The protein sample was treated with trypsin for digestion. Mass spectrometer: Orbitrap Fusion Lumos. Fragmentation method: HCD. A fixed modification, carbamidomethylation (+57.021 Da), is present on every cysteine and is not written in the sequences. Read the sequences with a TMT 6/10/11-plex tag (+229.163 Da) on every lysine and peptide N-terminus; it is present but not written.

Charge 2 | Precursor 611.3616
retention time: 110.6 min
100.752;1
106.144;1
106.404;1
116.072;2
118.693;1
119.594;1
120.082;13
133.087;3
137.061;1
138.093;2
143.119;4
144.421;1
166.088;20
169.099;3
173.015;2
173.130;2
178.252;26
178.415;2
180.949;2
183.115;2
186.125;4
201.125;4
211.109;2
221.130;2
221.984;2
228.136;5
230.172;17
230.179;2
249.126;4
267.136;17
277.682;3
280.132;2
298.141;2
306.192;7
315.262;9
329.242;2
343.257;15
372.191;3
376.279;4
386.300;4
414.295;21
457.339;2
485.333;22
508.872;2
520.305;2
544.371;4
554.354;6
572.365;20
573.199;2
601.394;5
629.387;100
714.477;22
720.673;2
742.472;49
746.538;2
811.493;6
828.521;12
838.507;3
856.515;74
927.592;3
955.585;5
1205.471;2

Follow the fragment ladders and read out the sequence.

With a charge of 2+, the precursor at m/z 611.3616 amounts to 1220.709 Da as a neutral molecule.

b series, N-terminal residue first, counted from a proton (1.007):
b1 343.257: +342.250 = L/I with the terminal +229.16
b2 414.295: +71.038 = A
b3 485.333: +71.038 = A
b4 572.365: +87.032 = S
b5 629.387: +57.022 = G
b6 742.472: +113.085 = L/I
b7 856.515: +114.043 = N
b8 955.585: +99.070 = V
Last b -> MH+ - H2O (whole peptide): 248.12 = a gap consistent with F + T

What the steps support is LAASGLNV[248.12 Da]; they leave the rest open. L stands for leucine or isoleucine, which have the same mass.

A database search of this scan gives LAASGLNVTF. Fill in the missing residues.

- TF: calculated 248.116, observed 248.12
The peptide's calculated mass is 1220.697 Da.

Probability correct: 0.99
Peak labels:
- F immonium, 120.082
- y1, 166.088
- VT-CO internal, 173.130
- VT-H2O internal, 183.115
- VT internal, 201.125
- LN internal, 228.136
- tag ion, 230.172
- y2-H2O, 249.126
- y2, 267.136
- a1, 315.262
- b1, 343.257
- SGLN internal, 372.191
- a2, 386.300
- b2, 414.295
- a3, 457.339
- b3, 485.333
- a4, 544.371
- b4-H2O, 554.354
- b4, 572.365
- a5, 601.394
- b5, 629.387
- a6, 714.477
- b6, 742.472
- a7, 828.521
- b7-H2O, 838.507
- b7, 856.515
- a8, 927.592
- b8, 955.585